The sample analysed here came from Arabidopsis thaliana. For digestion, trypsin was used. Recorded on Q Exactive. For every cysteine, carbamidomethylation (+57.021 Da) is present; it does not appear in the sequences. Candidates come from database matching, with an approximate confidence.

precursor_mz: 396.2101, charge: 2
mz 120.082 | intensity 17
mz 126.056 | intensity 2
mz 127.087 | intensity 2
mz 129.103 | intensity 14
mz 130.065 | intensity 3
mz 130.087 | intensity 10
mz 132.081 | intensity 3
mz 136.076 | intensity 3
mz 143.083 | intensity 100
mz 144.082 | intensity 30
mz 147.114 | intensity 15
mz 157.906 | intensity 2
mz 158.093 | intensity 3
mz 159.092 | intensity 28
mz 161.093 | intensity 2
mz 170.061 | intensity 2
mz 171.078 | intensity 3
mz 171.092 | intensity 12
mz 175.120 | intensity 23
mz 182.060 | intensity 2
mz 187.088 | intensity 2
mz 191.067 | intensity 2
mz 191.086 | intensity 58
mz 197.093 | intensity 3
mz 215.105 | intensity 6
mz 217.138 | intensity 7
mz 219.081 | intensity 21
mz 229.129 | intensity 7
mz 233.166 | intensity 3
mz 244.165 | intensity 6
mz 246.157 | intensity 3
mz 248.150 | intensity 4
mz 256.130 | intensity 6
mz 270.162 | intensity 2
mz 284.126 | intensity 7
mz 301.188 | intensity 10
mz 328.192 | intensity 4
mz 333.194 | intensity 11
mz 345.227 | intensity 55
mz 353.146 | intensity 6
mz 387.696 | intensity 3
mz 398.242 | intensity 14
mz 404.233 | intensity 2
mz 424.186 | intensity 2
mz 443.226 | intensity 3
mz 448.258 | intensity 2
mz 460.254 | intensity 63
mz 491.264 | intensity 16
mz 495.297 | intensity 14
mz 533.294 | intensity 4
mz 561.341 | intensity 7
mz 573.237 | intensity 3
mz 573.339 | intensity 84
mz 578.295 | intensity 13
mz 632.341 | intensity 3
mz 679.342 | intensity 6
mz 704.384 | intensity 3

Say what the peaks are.
ion	m/z
y1	175.120
y2	246.157
y3	345.227
y4	460.254
y5	573.339
y6	704.384
b2	219.081
y1-NH3	158.093
y2-NH3	229.129
y4-NH3	443.226
a2	191.086
precursor-NH3++	387.696
int(DV)	215.105

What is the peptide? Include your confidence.
1. SMIDVAR | high, 99%

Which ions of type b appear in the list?
b2.

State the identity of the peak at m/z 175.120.
Ion: y1. m/z: 175.120. Corresponds to the last residue (R), charge 1+.

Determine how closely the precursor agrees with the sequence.
+6.2 ppm, based on a calculated m/z of 396.2076.